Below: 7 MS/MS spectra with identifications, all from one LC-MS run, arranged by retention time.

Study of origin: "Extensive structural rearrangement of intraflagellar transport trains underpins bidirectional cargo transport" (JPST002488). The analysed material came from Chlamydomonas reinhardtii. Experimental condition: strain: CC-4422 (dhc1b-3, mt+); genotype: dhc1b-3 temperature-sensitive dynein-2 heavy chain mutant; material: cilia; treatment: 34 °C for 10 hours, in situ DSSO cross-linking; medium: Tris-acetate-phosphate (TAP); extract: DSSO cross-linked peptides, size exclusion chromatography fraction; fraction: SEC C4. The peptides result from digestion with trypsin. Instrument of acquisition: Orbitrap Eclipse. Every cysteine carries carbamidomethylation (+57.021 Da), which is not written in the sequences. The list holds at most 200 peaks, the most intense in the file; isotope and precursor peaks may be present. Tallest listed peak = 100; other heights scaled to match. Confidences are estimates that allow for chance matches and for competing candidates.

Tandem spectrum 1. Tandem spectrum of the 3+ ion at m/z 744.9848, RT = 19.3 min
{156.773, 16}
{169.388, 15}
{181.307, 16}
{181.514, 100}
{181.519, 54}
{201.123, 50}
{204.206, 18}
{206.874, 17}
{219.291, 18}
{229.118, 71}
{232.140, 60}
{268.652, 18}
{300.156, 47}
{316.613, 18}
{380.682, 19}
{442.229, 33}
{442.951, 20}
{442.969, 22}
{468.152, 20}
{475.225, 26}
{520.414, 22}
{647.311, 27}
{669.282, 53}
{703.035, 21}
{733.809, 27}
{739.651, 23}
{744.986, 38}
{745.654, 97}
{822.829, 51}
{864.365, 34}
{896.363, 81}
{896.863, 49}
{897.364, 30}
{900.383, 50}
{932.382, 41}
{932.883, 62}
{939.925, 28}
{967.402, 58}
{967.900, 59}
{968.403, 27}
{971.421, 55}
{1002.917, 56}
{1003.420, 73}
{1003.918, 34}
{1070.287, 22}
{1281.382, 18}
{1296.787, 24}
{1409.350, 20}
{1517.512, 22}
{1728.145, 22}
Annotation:
  232.140 y2
  475.225 y5
  647.311 y7
  822.829 y15++
  896.363 y16++
  967.402 y18++
  1002.917 y19++
  229.118 b2
  300.156 b3
  442.229 b5
  864.365 y16-CH4SO++
  669.282 b12-H2O++
  201.123 a2
  744.986 precursor+++
  896.863 y16++ iso1
  897.364 y16++ iso2
  967.900 y18++ iso1
  968.403 y18++ iso2
  1003.420 y19++ iso1
  1003.918 y19++ iso2
Possible peptides:
  VEAAAFNSM(ox)RDM(ox)CATAGADGR (90%)
Order not fixed by the main ion series: V1-E2, N7-A14, T15-A16, G17-D19, G20-R21

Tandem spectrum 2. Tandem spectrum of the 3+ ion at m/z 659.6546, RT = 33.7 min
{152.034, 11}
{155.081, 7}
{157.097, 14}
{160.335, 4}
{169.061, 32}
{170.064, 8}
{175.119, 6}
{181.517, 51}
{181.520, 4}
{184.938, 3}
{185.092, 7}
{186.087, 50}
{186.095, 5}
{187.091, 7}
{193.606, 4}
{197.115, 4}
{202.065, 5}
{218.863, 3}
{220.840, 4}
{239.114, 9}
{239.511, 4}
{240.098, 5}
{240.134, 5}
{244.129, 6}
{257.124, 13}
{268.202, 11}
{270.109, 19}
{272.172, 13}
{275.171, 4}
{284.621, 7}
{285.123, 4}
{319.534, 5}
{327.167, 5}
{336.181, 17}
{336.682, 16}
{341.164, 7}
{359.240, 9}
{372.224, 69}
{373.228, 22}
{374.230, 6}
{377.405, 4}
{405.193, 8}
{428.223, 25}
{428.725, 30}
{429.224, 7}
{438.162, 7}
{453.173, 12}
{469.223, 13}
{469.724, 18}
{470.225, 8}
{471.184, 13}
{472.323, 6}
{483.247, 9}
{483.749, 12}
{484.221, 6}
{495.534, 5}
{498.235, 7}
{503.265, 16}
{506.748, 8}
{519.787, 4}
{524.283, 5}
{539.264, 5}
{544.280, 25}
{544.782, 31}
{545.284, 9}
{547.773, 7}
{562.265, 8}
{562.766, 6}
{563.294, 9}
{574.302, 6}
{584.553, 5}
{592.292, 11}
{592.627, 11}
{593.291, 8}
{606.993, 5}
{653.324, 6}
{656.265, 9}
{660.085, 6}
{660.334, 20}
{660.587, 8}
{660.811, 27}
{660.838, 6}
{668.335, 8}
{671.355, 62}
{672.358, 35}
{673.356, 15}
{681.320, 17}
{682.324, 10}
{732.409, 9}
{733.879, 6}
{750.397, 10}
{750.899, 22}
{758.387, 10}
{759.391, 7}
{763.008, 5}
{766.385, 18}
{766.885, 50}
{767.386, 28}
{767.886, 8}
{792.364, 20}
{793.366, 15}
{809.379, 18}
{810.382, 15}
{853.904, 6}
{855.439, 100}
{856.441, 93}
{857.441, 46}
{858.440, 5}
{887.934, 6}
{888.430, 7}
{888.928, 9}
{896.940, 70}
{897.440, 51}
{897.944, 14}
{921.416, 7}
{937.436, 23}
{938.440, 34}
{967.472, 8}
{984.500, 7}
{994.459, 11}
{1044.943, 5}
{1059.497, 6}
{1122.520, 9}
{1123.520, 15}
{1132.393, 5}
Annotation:
  275.171 y3
  372.224 y4
  503.265 y5
  574.302 y6
  671.355 y7
  336.181 y7++
  758.387 y8
  855.439 y9
  428.223 y9++
  186.087 b2
  656.265 b8
  994.459 b11
  1122.520 b12
  483.247 y10-H2O++
  547.773 y11-NH3++
  169.061 b2-NH3
  438.162 b5-NH3
  270.109 internal-PGD
  471.184 internal-PGDGSG
  484.221 internal-PSPAM
  170.064 b2-NH3 iso1
  187.091 b2 iso1
  373.228 y4 iso1
  374.230 y4 iso2
  672.358 y7 iso1
  673.356 y7 iso2
  759.391 y8 iso1
  856.441 y9 iso1
  857.441 y9 iso2
  858.440 y9 iso3
Possible peptides:
  GQPGDGSGPLQQPSPAMPGAK (99%)
Order not fixed by the main ion series: G1-Q2, P3-G8, P9-Q11, G19-K21

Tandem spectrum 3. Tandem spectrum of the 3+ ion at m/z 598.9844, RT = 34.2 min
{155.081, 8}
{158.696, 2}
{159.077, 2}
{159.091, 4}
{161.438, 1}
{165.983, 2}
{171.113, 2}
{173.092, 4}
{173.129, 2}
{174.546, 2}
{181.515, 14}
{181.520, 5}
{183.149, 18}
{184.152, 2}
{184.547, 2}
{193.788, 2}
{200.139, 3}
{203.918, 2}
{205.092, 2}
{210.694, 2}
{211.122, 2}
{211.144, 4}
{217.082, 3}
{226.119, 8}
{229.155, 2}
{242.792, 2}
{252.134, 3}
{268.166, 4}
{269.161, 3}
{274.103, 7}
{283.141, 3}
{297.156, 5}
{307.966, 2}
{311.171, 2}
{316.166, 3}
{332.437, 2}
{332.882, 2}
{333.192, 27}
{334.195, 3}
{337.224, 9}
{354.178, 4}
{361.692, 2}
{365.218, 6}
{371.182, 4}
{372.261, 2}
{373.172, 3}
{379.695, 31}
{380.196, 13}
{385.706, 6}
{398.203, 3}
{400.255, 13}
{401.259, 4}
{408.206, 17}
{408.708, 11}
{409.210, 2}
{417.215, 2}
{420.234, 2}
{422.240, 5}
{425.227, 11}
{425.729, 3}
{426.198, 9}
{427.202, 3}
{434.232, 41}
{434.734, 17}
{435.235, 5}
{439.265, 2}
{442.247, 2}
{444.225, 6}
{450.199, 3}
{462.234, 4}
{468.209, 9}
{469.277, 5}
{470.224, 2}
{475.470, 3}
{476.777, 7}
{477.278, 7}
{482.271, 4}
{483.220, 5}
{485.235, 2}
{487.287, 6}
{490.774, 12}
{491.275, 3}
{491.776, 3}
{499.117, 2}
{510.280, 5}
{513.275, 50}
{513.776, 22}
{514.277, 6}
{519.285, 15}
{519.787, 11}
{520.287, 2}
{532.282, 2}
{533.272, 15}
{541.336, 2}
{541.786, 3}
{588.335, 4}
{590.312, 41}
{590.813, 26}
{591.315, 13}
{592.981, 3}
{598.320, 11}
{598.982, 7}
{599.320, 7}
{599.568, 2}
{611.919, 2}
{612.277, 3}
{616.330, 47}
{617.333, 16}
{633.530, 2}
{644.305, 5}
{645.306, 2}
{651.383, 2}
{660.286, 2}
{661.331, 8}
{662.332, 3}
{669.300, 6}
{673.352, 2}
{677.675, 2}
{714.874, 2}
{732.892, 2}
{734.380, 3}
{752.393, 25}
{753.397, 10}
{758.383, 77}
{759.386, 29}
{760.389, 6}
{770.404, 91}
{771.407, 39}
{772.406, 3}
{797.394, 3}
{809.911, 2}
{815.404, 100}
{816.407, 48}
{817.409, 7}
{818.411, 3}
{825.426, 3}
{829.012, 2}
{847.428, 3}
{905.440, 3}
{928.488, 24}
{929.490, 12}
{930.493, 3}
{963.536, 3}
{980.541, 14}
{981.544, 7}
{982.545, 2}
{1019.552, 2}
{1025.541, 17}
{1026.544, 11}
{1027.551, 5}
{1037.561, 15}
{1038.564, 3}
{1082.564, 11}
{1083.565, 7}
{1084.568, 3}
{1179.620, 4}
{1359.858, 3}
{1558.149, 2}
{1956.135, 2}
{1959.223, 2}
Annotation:
  333.192 y2
  462.234 y3
  533.272 y4
  661.331 y5
  758.383 y6
  379.695 y6++
  815.404 y7
  408.206 y7++
  928.488 y8
  1025.541 y9
  513.275 y9++
  1082.564 y10
  541.786 y10++
  1179.620 y11
  590.312 y11++
  200.139 b2
  400.255 b4
  487.287 b5
  616.330 b6
  770.404 b8
  385.706 b8++
  434.232 b9++
  980.541 b10
  490.774 b10++
  1037.561 b11
  519.285 b11++
  316.166 y2-NH3
  444.225 y3-H2O
  644.305 y5-NH3
  371.182 y6-NH3++
  797.394 y7-H2O
  269.161 b3-H2O
  469.277 b5-H2O
  752.393 b8-H2O
  425.227 b9-H2O++
  1019.552 b11-H2O
  510.280 b11-H2O++
  372.261 a4
  588.335 a6
  592.981 precursor-H2O+++
  598.982 precursor+++
  155.081 internal-PG
  159.077 internal-AS
  171.113 internal-LG
  183.149 internal-PL-CO
  211.144 internal-PL
  217.082 internal-SE
  226.119 internal-PQ
  252.134 internal-PGP
  268.166 internal-GPL
  283.141 internal-GPQ
  297.156 internal-PQA
  354.178 internal-GPQA
  365.218 internal-PGPL
  422.240 internal-PGPLG
  426.198 internal-PQAE
  612.277 internal-PQAEW
  159.091 imm(W)
  184.152 internal-PL-CO iso1
  334.195 y2 iso1
  380.196 y6++ iso1
  401.259 b4 iso1
  408.708 y7++ iso1
  409.210 y7++ iso2
  425.729 b9-H2O++ iso1
  427.202 internal-PQAE iso1
  434.734 b9++ iso1
  435.235 b9++ iso2
  491.275 b10++ iso1
  491.776 b10++ iso2
  513.776 y9++ iso1
  514.277 y9++ iso2
  519.787 b11++ iso1
  520.287 b11++ iso2
  590.813 y11++ iso1
  591.315 y11++ iso2
  599.320 precursor+++ iso1
  617.333 b6 iso1
  645.306 y5-NH3 iso1
  662.332 y5 iso1
  753.397 b8-H2O iso1
  759.386 y6 iso1
  760.389 y6 iso2
  771.407 b8 iso1
  772.406 b8 iso2
  816.407 y7 iso1
  817.409 y7 iso2
  818.411 y7 iso3
  929.490 y8 iso1
  930.493 y8 iso2
  981.544 b10 iso1
  982.545 b10 iso2
  1026.544 y9 iso1
  1027.551 y9 iso2
  1038.564 b11 iso1
  1083.565 y10 iso1
  1084.568 y10 iso2
Possible peptides:
  KASISEPGPLGPQAEWK (99%)
Order not fixed by the main ion series: K1-A2, S3-I4, W16-K17

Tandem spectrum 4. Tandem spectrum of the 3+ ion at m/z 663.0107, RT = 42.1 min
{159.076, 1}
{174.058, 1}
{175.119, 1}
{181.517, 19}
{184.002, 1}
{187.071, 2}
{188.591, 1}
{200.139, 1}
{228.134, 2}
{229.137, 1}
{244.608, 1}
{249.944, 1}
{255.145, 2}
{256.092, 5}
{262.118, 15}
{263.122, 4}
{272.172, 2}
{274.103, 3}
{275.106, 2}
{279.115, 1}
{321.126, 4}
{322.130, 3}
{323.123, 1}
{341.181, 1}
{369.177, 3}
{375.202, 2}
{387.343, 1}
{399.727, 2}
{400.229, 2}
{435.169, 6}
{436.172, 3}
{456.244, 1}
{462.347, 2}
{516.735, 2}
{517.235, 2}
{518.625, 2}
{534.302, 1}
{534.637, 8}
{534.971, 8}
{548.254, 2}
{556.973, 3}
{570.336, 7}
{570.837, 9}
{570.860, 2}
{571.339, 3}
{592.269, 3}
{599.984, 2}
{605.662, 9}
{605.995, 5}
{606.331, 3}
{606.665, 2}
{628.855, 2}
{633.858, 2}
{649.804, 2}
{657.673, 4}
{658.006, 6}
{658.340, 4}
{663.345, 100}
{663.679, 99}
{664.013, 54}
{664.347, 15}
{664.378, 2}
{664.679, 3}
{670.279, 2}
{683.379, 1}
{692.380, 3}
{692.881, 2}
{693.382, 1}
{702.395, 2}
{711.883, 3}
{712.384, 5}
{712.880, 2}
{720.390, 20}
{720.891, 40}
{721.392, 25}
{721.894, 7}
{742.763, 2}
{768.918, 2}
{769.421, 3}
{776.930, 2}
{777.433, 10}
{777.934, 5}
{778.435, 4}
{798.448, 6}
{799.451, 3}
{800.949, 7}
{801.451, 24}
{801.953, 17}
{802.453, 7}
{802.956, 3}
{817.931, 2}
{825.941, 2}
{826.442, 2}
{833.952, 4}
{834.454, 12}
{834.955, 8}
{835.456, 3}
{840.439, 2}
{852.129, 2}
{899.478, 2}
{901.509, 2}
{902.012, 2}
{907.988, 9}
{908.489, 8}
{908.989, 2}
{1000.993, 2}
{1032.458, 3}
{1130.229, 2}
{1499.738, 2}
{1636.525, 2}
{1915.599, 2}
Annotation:
  175.119 y1
  272.172 y2
  798.448 y8
  399.727 y8++
  570.336 y11++
  720.390 y14++
  776.930 y15++
  833.952 y16++
  174.058 b1
  321.126 b2
  435.169 b3
  548.254 b4
  255.145 y2-NH3
  683.379 y7-H2O
  436.172 b3 iso1
  570.837 y11++ iso1
  571.339 y11++ iso2
  799.451 y8 iso1
Possible peptides:
  (ac)-MFNIGQDGRKPTGGTLPR (90%)
Order not fixed by the main ion series: G5-D7, G8-K10, P11-L16

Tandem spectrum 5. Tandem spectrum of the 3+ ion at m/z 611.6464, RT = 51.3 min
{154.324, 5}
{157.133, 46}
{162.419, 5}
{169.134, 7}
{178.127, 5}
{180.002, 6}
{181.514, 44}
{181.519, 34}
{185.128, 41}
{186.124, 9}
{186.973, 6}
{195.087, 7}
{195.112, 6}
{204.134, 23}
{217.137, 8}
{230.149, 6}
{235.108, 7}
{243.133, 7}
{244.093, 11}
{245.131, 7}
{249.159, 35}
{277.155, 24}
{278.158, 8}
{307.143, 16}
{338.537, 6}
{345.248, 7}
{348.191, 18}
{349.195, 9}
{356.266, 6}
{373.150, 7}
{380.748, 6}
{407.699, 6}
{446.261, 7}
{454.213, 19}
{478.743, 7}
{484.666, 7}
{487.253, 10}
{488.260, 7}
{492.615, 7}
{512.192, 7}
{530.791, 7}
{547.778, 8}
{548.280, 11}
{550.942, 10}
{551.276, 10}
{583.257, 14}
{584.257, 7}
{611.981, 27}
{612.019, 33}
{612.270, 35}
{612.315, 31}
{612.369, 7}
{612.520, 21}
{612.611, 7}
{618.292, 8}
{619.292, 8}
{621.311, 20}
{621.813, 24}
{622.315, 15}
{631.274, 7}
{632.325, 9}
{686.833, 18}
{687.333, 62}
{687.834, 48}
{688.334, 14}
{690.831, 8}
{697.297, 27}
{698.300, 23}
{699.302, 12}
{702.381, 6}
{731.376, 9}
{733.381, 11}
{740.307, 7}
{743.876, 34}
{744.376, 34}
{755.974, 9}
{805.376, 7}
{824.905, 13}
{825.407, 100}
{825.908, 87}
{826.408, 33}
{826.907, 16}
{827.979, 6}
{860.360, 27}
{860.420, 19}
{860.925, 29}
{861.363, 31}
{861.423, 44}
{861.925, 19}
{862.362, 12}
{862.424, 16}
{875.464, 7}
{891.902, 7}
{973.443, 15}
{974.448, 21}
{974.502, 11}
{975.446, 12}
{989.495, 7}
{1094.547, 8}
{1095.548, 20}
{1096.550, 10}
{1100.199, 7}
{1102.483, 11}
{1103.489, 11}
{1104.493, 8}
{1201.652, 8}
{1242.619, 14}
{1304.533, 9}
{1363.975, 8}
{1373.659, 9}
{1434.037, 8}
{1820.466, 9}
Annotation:
  204.134 y2
  446.261 y4
  632.325 y6
  1094.547 y10
  547.778 y10++
  621.311 y11++
  686.833 y12++
  824.905 y14++
  860.420 y15++
  185.128 b2
  348.191 b3
  186.124 y2-H2O
  157.133 a2
  349.195 b3 iso1
  621.813 y11++ iso1
  622.315 y11++ iso2
  860.925 y15++ iso1
  861.423 y15++ iso2
  861.925 y15++ iso3
Possible peptides:
  LAYLMFGYNKGELEGK (99%)
Order not fixed by the main ion series: G7-K10, G11-E12, L13-E14, G15-K16

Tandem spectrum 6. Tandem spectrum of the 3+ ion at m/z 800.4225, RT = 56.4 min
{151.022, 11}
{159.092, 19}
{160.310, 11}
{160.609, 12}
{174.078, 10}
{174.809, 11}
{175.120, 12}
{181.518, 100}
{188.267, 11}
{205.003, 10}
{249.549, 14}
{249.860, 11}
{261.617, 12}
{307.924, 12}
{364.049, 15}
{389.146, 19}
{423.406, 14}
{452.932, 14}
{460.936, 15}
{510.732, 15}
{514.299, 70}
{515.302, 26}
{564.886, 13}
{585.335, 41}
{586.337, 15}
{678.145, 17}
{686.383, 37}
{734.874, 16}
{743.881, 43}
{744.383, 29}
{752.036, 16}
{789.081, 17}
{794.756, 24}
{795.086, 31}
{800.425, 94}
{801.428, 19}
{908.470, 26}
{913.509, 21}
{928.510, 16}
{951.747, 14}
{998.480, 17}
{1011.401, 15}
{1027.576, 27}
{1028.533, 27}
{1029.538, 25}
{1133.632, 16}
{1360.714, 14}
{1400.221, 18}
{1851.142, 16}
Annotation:
  175.120 y1
  514.299 y4
  585.335 y5
  686.383 y6
  913.509 y8
  1028.533 y9
  928.510 b10
  1027.576 b11
  743.881 b15++
  734.874 b15-H2O++
  794.756 precursor-NH3+++
  800.425 precursor+++
  389.146 internal-SWD
  159.092 imm(W)
  515.302 y4 iso1
  586.337 y5 iso1
  744.383 b15++ iso1
  795.086 precursor-NH3+++ iso1
  1029.538 y9 iso1
Possible peptides:
  KLLTAGADGTVASWDINTAPLER (90%)
Order not fixed by the main ion series: K1-T10, A12-W14, I16-N17, P20-E22

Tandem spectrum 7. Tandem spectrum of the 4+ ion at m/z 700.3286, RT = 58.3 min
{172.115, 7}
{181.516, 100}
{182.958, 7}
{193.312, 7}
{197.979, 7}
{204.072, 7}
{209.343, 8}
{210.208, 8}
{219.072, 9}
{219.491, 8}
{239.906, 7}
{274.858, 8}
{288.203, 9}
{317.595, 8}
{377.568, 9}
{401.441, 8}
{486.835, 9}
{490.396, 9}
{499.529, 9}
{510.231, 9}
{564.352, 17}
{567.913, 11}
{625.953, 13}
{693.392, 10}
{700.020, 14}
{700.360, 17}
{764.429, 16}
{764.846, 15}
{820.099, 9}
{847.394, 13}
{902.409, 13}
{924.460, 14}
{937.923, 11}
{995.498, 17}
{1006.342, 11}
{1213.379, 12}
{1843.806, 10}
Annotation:
  288.203 y2
  564.352 y4
  693.392 y5
  764.429 y6
  924.460 y7
  995.498 y8
  764.846 b14++
  510.231 b14+++
  902.409 b16++
  937.923 b17++
Possible peptides:
  NAGSTHNKQNVFDDFQACAEYLIR (90%)
Order not fixed by the main ion series: N1-D14, F15-Q16, Y21-L22, I23-R24